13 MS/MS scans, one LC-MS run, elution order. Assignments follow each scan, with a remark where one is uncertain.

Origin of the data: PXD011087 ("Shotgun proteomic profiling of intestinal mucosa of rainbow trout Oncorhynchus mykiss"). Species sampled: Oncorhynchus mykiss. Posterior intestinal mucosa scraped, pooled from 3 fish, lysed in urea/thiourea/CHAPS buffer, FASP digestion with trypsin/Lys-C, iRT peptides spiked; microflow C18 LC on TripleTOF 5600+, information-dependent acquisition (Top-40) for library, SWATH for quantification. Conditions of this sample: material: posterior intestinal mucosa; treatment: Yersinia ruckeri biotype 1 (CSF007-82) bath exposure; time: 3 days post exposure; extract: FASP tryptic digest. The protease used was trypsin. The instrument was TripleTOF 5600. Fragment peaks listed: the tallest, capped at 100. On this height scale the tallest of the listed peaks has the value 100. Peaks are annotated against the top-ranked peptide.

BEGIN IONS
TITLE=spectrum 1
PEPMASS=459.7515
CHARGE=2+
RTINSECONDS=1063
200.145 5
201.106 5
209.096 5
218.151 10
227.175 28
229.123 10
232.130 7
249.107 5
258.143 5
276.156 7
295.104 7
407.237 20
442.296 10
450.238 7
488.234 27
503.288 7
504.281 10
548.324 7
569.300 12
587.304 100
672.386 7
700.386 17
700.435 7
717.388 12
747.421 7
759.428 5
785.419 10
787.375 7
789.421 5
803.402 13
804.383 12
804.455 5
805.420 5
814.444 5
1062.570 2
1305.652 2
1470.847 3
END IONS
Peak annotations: -
Likeliest peptide: no reliable match
Neutral mass: 917.488 Da

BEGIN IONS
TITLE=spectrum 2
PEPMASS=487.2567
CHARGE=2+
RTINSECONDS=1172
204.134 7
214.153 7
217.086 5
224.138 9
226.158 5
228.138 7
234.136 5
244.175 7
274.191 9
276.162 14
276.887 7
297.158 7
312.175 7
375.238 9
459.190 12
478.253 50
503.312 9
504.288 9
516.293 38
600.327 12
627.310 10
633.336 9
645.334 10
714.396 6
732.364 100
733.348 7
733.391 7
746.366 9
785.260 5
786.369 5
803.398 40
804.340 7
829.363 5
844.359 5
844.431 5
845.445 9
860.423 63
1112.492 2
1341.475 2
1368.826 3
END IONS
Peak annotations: 274.191: y2; 516.293: y4; 645.334: y5; 732.364: y6; 845.445: y7; 627.310: y5-H2O; 224.138: b2-H2O; 214.153: a2; 478.253: parent-H2O++
Likeliest peptide: QLSENQVR
Match confidence: 90%
Bond coverage: 5 of 7
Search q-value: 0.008
Neutral mass: 972.499 Da

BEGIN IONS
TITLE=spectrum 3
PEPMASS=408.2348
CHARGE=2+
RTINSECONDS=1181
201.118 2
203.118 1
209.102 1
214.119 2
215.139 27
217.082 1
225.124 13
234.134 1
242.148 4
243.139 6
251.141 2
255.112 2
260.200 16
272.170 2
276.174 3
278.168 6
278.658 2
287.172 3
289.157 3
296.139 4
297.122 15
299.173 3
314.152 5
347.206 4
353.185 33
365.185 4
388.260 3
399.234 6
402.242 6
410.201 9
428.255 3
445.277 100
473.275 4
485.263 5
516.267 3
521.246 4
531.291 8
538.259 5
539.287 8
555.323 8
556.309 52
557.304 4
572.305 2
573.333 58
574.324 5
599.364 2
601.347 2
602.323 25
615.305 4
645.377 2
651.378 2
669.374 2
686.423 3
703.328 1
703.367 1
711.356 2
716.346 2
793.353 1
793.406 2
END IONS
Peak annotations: 260.200: y2; 388.260: y3; 445.277: y4; 573.333: y5; 287.172: y5++; 686.423: y6; 243.139: b2; 428.255: y4-NH3; 556.309: y5-NH3; 278.658: y5-NH3++; 225.124: b2-H2O; 353.185: b3-H2O; 410.201: b4-H2O; 538.259: b5-H2O; 215.139: a2; 399.234: parent-H2O++; 299.173: internal LQG
Likeliest peptide: ELQGQIK
Match confidence: 85%
Bond coverage: 5 of 6
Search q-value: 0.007
Neutral mass: 814.455 Da

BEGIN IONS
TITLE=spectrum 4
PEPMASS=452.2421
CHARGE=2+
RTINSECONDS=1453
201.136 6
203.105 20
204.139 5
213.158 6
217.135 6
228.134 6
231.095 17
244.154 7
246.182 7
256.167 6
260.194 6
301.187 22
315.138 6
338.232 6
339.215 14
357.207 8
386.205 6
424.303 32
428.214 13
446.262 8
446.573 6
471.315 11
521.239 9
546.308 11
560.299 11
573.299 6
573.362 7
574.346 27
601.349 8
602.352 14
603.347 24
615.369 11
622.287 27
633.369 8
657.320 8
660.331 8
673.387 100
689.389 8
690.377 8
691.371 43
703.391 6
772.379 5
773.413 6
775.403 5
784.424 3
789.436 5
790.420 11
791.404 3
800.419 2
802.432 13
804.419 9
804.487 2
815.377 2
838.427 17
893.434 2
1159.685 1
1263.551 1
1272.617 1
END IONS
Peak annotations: 246.182: y2; 446.262: y4; 560.299: y5; 673.387: y6; 802.432: y7; 231.095: b2; 357.207: y3-H2O; 784.424: y7-H2O; 203.105: a2; 428.214: internal ELNA
Likeliest peptide: TELNAEVK
Match confidence: 85%
Bond coverage: 5 of 7
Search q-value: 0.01
Source protein: Acetyltransferase component of pyruvate dehydrogenase complex (LOC110509478, A0A8K9V2L5)
Neutral mass: 902.470 Da

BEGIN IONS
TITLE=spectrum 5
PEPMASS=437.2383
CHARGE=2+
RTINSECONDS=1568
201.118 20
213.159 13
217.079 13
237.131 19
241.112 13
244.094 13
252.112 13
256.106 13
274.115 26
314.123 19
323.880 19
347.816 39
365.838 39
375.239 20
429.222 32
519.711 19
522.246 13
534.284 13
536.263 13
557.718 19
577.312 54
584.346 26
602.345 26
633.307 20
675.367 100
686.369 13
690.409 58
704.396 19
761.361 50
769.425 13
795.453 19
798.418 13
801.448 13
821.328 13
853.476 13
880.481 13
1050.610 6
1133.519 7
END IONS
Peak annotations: -
Likeliest peptide: no reliable match
Neutral mass: 872.462 Da

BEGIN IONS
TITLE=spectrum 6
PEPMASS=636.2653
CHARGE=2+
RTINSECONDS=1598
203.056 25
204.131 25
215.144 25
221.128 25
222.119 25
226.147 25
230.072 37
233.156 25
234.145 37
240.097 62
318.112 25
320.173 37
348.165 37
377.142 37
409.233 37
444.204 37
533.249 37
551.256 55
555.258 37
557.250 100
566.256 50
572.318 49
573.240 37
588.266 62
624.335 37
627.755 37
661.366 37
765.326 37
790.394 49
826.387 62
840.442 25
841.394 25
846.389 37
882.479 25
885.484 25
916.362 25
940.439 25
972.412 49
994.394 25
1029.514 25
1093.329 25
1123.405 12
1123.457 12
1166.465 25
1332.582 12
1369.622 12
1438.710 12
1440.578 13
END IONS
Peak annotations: -
Likeliest peptide: no confident match
Neutral mass: 1270.516 Da

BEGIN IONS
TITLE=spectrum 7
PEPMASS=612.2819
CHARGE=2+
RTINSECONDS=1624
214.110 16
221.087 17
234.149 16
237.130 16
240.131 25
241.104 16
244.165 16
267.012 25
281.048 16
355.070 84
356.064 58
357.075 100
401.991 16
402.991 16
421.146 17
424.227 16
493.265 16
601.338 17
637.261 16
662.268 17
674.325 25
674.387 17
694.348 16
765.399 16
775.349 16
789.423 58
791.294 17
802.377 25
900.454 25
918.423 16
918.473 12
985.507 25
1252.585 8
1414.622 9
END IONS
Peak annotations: -
Likeliest peptide: none found
Neutral mass: 1222.549 Da

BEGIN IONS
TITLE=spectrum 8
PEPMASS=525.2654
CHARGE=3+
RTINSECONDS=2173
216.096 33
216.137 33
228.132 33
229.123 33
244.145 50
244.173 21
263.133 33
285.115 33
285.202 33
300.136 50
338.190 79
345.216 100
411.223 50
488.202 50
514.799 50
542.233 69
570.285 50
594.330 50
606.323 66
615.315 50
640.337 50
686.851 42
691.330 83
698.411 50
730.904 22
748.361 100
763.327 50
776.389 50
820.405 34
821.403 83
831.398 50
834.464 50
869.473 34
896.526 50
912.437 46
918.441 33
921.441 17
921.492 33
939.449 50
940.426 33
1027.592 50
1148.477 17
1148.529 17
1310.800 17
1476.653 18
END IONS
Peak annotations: 691.330: y6; 748.361: y7; 228.132: b2; 640.337: b6; 216.137: y2-H2O
Likeliest peptide: QVINGQSVGNEVDSK
Match confidence: 55%
Neutral mass: 1572.774 Da

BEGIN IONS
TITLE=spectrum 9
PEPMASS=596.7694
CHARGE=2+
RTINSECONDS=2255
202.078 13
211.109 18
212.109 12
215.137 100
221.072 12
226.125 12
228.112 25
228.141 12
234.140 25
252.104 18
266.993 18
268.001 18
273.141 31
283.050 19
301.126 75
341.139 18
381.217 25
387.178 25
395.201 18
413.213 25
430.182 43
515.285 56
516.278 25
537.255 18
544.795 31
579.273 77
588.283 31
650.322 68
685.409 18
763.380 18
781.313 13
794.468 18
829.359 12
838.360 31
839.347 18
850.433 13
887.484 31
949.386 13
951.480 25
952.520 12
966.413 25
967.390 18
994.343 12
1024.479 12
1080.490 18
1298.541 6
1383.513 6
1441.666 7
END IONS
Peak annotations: -
Likeliest peptide: unknown
Neutral mass: 1191.524 Da

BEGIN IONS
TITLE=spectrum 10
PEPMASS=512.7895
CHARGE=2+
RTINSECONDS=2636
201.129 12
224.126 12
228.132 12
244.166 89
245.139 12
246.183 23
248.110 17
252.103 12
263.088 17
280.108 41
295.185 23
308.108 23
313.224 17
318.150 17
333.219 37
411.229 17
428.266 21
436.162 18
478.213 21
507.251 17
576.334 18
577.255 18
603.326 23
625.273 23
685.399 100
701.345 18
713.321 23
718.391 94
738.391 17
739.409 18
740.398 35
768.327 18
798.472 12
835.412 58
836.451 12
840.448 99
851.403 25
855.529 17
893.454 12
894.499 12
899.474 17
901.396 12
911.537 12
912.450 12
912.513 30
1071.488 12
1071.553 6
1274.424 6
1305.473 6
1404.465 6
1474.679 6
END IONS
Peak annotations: -
Likeliest peptide: unidentified
Neutral mass: 1023.564 Da

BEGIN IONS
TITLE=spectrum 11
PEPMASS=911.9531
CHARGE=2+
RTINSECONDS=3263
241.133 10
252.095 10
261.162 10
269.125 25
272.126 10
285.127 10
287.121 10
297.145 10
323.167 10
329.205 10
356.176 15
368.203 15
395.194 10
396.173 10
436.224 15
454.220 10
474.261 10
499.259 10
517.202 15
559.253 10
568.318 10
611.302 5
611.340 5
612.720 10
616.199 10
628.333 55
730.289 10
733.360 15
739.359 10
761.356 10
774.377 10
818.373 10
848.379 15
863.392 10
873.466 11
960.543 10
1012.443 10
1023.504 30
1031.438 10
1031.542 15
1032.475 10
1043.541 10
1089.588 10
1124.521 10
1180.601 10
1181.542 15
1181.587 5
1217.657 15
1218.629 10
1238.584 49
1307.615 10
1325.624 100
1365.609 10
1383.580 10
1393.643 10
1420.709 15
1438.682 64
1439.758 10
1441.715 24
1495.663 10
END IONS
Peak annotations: 1023.504: y8; 1238.584: y10; 1325.624: y11; 1438.682: y12; 272.126: b3; 1307.615: y11-H2O; 1420.709: y12-H2O
Likeliest peptide: VGDIISNTEEEYKPTK
Match confidence: 50%
Neutral mass: 1821.892 Da

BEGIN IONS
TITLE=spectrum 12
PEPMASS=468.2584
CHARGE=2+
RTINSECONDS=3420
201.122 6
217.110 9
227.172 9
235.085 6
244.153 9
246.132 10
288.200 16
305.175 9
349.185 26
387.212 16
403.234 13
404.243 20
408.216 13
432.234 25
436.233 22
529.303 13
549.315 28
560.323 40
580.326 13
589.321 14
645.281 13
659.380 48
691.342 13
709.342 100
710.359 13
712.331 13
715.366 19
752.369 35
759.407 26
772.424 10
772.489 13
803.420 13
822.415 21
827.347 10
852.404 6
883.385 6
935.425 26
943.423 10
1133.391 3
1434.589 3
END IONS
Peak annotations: 436.233: y3; 549.315: y4; 709.342: y5; 822.415: y6; 227.172: b2; 387.212: b3
Likeliest peptide: LLC[Carbamidomethyl]IFNR
Match confidence: 70%
Neutral mass: 934.502 Da

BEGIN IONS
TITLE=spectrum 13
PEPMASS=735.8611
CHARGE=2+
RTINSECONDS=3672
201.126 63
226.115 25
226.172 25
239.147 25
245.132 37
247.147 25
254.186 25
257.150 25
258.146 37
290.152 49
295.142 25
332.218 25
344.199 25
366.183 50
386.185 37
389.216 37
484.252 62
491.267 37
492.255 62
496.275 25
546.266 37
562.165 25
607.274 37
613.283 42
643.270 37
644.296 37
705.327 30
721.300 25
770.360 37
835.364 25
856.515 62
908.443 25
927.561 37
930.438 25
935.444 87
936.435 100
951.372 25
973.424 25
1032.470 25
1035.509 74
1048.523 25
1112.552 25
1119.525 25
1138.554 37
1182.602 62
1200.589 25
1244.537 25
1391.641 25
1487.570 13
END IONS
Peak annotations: -
Likeliest peptide: unassigned
Neutral mass: 1469.708 Da